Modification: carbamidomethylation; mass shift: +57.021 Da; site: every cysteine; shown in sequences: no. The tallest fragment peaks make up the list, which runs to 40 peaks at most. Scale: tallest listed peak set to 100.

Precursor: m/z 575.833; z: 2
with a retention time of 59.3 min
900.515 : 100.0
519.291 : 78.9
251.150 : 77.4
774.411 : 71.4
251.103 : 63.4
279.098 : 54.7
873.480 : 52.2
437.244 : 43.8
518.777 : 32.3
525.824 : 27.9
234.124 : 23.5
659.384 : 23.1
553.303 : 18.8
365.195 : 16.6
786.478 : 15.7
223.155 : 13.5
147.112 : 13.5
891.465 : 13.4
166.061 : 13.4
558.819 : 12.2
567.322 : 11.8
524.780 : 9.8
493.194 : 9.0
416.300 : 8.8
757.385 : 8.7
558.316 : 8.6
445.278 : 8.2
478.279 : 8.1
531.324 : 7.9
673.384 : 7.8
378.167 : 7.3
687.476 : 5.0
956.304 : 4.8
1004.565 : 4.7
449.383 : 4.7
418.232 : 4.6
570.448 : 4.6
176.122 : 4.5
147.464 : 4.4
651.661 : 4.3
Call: LHNIK(succ)QGIK [0.99]
Elemental formula: C51H87N15O15
Theoretical neutral mass: 1149.6506 Da
Intensity explained: 41%
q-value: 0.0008
Organism: Saccharomyces cerevisiae
Order taken from the database: Q6-G7
Identified fragments: y_1 = 147.11; a_2 = 223.16; b_2 = 251.15; b_3 = 365.20; y_4 = 445.28; b_4 = 478.28; y_8++ = 519.29; parent-NH3++ = 567.32; y_5 = 673.38; y_6 = 786.48; b_7 = 891.47; y_7 = 900.52; b_8 = 1004.57

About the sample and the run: Sample: Saccharomyces cerevisiae. Conditions of this sample: material: mitochondria (mitoplasts); genotype: wild type; extract: anti-succinyllysine enrichment. Protease: trypsin. Tandem mass spectra were obtained on LTQ Orbitrap Elite by means of HCD fragmentation.